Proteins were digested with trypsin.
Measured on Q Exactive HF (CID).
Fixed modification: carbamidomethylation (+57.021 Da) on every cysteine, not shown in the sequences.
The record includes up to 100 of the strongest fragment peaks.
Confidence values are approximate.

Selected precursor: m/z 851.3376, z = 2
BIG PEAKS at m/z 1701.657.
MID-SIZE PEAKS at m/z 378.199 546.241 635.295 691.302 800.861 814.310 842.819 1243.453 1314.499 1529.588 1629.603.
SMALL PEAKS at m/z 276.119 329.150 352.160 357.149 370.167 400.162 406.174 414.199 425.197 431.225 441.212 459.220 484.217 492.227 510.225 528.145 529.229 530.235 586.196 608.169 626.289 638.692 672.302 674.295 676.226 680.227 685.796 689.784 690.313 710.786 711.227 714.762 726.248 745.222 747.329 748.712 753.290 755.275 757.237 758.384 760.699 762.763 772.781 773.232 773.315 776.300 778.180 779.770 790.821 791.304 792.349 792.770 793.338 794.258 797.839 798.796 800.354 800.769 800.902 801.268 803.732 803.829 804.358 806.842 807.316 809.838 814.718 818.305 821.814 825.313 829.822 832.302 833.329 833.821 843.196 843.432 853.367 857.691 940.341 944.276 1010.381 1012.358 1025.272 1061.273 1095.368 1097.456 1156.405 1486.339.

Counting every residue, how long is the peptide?
It has 17 residues.

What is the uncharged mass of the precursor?
It comes to 1700.661 Da, via (m/z − 1.00728) × 2.

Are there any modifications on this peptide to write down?
No reportable modification.

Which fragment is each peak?
378.199 [y4+]; 1012.358 [y9+]; 1156.405 [y11+]; 1243.453 [y12+]; 1314.499 [y13+]; 714.762 [y14++]; 1529.588 [y15+]; 459.220 [b5+]; 546.241 [b6+]; 690.313 [b8+]; 1010.381 [b10+]; 674.295 [y7-H2O+]; 807.316 [y16-NH3++]; 370.167 [b4-H2O+]; 441.212 [b5-H2O+]; 529.229 [b6-NH3+]; 672.302 [b8-H2O+]; 431.225 [a5+]; 842.819 [precursor-NH3++]; 1701.657 [precursor+]

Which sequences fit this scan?
ATTNASGSCCGPCGSSK (99%)

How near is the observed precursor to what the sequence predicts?
Calc. m/z 851.3349, error +3.2 ppm.